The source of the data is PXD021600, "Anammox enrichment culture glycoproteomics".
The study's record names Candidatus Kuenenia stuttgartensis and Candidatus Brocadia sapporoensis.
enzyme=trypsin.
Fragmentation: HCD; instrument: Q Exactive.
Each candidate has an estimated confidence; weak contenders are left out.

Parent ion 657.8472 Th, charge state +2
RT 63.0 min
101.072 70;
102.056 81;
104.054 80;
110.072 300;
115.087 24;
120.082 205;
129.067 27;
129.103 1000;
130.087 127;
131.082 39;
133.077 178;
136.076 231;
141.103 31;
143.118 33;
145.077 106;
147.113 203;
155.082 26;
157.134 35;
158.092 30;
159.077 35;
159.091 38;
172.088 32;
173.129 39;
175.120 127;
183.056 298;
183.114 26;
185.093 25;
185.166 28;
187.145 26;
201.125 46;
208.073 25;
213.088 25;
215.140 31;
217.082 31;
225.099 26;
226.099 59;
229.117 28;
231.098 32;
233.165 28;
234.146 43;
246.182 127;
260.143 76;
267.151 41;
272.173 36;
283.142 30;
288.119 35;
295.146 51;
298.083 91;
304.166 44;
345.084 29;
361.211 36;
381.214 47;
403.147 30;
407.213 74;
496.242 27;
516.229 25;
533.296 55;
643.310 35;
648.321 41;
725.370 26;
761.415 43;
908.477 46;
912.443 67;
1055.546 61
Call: MKFFIDTADVK (0.99)
Formula: C61H95N13O17S; Theoretical neutral mass: 1313.6690 Da; Precursor error: +8.3 ppm; Share of listed intensity explained: 45%; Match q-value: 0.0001; Observed mass: 1313.680 Da; Residues the ladder does not order: M1-K2, T7-A8
Assignments: 129.103 = y1-H2O, 120.082 = F immonium, 147.113 = y1, 246.182 = y2, 130.087 = y1-NH3, 104.054 = M immonium, 260.143 = b2, 407.213 = b3, 1055.546 = y9, 533.296 = y5, 908.477 = y8, 761.415 = y7, 648.321 = y6, 267.151 = y5 2+, 361.211 = y3, 288.119 = int DTA, 403.147 = int DTAD